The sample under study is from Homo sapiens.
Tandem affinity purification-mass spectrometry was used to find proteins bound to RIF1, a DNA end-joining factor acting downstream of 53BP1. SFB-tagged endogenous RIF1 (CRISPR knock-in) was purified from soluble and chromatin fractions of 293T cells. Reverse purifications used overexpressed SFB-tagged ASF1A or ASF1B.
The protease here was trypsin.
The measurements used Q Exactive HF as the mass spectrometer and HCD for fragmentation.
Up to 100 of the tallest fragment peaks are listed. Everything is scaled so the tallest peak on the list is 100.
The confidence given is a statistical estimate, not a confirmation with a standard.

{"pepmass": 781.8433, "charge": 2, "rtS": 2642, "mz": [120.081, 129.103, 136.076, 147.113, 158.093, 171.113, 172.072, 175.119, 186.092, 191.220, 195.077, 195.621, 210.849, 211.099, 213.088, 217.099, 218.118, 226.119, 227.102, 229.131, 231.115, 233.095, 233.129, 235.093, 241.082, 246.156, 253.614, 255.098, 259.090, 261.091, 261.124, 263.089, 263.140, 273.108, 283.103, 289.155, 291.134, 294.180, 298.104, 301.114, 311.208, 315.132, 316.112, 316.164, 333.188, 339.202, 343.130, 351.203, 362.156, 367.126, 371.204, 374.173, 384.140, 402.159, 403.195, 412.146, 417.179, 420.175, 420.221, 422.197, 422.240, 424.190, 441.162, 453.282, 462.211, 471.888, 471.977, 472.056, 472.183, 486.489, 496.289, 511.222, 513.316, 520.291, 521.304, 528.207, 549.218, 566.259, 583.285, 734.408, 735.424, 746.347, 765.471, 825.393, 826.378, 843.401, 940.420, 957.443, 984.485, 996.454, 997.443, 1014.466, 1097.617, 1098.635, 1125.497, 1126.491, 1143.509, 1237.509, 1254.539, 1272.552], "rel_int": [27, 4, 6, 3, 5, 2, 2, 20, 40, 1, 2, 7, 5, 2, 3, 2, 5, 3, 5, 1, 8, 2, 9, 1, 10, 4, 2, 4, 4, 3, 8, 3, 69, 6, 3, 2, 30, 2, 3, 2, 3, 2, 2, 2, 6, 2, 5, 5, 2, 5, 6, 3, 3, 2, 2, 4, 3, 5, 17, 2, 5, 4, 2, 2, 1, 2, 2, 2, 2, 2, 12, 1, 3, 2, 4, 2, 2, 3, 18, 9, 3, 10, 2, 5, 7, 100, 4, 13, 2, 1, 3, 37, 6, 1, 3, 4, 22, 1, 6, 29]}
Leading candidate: FE[Methyl]EEGNPYYSSAR, strong, 90%
Modifications: methylation on E2
Formula: C69H95N17O25
Matched intensity: 70%
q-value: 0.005
Species: Homo sapiens
Measured neutral mass: 1561.672 Da
Residues the ladder does not order: F1-E2
Matched peaks: [(843.401, "y7"), (263.140, "a2"), (1014.466, "y9"), (291.134, "b2"), (1272.552, "y11"), (120.081, "immonium F"), (1143.509, "y10"), (175.119, "y1"), (583.285, "y5"), (420.221, "y4"), (957.443, "y8"), (241.082, "int. EE-H2O"), (746.347, "y6"), (233.129, "int. PY-CO"), (261.124, "int. PY"), (826.378, "y7-NH3"), (1254.539, "y11-H2O"), (273.108, "int. E[Methyl]E"), (136.076, "immonium Y"), (333.188, "y3"), (420.175, "b3"), (825.393, "y7-H2O"), (158.093, "y1-NH3"), (255.098, "int. E[Methyl]E-H2O"), (424.190, "int. PYY"), (940.420, "y8-NH3"), (259.090, "int. EE"), (246.156, "y2"), (1126.491, "y10-NH3"), (566.259, "y5-NH3"), (298.104, "int. EEG-H2O"), (1125.497, "y10-H2O"), (283.103, "int. EGN-H2O"), (997.443, "y9-NH3"), (172.072, "int. GN"), (403.195, "y4-NH3"), (549.218, "b4"), (301.114, "int. EGN"), (316.112, "int. EEG"), (316.164, "y3-NH3"), (229.131, "y2-NH3"), (511.222, "int. PYYS"), (996.454, "y9-H2O")]